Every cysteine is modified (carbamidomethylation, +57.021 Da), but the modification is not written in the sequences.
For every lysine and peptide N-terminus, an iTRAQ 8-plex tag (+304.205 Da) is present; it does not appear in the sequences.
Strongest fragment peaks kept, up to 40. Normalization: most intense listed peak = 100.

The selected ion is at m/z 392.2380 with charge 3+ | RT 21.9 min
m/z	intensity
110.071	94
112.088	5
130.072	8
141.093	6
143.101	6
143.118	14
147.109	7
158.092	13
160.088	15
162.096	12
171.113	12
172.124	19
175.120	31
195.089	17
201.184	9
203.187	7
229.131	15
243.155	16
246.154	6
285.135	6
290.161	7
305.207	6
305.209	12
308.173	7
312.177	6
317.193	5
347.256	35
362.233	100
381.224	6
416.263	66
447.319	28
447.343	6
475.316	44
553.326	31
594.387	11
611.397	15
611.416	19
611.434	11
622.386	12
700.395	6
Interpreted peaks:
y1 +R: 175.120
y2 +A: 246.154
y4 +GL: 416.263
y5 +H: 553.326
y6 +F: 700.395
b1 +G: 362.233
b2 +L: 475.316
b3 +F: 622.386
y1-NH3: 158.092
y2-NH3: 229.131
a2: 447.319
a3: 594.387
int GL-CO: 143.118
int GL: 171.113
int HG: 195.089
int FH: 285.135
int HGL: 308.173
imm. H: 110.071
imm. R-NH3: 112.088
Putative IDs:
  GLFHGLAR - 99%
Calculated mass: 1173.6925 Da
Matched intensity: 69%
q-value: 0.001
Protein match: Small ribosomal subunit protein uS5m (Mrps5, Q99N87)
Observed mass: 1173.692 Da
Stretches of unproven order: G5-L6

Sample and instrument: Source organism: Mus musculus. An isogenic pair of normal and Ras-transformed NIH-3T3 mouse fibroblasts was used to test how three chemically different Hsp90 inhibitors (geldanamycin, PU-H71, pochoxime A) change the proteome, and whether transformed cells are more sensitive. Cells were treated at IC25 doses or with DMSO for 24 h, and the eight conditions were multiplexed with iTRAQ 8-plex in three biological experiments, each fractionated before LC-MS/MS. Experimental condition: material: cultured fibroblast cells; time: 24 h treatment; medium: DMEM with 10% fetal bovine serum; mixed in run: normal NIH-3T3 and Ras-transformed NIH-3T3 cells treated with vehicle (DMSO), geldanamycin, PU-H71 or pochoxime A. Enzymatic digestion was performed using trypsin. The instrument used was TripleTOF 5600.